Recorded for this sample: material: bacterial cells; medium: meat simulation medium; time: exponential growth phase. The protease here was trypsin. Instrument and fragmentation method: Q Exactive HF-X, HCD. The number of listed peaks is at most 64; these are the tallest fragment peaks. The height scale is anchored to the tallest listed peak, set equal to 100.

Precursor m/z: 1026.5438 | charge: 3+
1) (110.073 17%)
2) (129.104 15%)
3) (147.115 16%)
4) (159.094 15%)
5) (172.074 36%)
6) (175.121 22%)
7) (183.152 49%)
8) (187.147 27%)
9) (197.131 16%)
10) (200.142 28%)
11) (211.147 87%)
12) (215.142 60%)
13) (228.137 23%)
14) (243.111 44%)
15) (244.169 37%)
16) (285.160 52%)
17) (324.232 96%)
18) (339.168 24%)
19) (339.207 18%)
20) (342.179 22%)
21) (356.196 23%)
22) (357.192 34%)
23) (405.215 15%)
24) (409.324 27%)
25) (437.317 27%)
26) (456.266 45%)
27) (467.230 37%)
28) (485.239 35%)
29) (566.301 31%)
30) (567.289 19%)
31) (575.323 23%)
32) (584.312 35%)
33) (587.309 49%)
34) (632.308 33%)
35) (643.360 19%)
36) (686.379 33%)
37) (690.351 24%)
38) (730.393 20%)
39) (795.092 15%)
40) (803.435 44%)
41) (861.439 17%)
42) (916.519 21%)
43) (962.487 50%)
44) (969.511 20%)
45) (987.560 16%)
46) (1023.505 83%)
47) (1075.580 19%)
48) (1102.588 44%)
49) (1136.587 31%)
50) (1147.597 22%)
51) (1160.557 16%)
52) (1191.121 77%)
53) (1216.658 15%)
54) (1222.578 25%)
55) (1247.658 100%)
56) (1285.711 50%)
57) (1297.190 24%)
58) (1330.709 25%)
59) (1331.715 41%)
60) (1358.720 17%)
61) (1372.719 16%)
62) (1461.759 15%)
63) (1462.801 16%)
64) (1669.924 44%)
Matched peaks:
| m/z | ion |
|---|---|
| 175.12 | y(1) |
| 632.31 | y(6) |
| 1023.51 | y(9) |
| 1136.59 | y(10) |
| 1372.72 | y(12) |
| 969.51 | y(19)++ |
| 1147.60 | y(22)++ |
| 1191.12 | y(23)++ |
| 1247.66 | y(24)++ |
| 1297.19 | y(25)++ |
| 485.24 | b(4) |
| 584.31 | b(5) |
| 339.17 | b(3)-H2O |
| 467.23 | b(4)-H2O |
| 566.30 | b(5)-H2O |
| 567.29 | b(5)-NH3 |
| 215.14 | a(2) |
| 342.18 | int(NQV) |
| 356.20 | int(LNQ) |
| 110.07 | Imm-H |
Peptide call: ELNQVLSNELN(-nh3)GVVGGVHVLPFFPSTGDR
Confidence: speculative
Alternatives: none found
Precursor neutral mass: 3076.610 Da